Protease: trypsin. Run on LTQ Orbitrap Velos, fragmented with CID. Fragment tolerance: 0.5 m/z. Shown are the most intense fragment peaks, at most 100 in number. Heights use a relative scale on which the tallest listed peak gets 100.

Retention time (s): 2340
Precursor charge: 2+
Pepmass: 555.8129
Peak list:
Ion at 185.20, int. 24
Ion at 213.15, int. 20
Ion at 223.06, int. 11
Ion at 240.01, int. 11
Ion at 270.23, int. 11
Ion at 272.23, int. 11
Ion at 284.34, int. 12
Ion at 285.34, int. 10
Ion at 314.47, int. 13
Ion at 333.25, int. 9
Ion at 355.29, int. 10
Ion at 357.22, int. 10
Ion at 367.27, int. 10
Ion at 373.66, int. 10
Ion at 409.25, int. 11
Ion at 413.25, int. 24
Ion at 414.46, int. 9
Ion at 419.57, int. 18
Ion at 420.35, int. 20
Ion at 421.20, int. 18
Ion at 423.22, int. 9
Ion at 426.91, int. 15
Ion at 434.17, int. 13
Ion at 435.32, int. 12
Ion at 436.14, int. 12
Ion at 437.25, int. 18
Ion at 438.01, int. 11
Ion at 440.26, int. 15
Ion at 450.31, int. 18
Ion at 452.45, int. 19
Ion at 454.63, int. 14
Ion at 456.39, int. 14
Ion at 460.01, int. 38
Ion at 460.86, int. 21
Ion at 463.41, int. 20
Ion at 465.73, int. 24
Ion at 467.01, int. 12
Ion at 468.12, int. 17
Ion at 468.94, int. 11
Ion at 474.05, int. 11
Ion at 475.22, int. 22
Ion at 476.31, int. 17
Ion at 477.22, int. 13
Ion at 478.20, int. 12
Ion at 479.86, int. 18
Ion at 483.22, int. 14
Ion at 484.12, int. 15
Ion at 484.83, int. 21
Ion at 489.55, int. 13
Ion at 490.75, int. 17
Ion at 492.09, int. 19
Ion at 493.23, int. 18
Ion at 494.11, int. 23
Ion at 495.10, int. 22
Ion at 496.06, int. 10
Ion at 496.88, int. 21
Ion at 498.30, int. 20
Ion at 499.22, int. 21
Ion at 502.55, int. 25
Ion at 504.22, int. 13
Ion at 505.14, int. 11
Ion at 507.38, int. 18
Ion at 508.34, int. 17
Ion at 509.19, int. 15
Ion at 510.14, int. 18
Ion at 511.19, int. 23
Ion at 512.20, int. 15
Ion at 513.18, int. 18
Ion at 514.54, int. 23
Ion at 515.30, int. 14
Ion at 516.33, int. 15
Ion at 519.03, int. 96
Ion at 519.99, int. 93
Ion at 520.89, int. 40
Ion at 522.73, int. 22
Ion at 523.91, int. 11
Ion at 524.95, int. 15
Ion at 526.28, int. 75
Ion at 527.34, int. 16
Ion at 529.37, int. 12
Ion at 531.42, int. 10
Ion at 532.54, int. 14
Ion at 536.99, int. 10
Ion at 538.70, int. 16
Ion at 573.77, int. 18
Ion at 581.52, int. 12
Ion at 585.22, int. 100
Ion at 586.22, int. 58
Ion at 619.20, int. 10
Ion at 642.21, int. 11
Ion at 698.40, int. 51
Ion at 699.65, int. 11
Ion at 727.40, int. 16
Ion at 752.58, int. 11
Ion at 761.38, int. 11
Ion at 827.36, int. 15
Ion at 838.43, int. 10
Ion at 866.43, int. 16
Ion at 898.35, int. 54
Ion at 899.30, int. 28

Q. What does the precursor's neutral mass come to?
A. Taking the proton mass 1.00728 off the m/z and then multiplying by 2 gives 1109.611 Da.

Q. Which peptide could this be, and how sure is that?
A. LVAELPQGARG
Estimated probability: 99%
Next best: none close

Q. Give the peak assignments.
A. a2 185.20, b2 213.15, b4 413.25, b5 526.28, b5 isotope 527.34, y6 585.22, y7 698.40, y8 827.36, y9 898.35, y9 isotope 899.30

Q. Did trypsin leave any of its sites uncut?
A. n = 1; after R10.

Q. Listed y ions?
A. y6, y7, y8 and y9.

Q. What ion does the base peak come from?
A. The peak at m/z 585.22 belongs to y6, i.e. the last 6 residues (PQGARG), charge 1+.

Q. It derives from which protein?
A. Uricase/urate oxidase (puuD, Q88IA0), residues 490 to 500.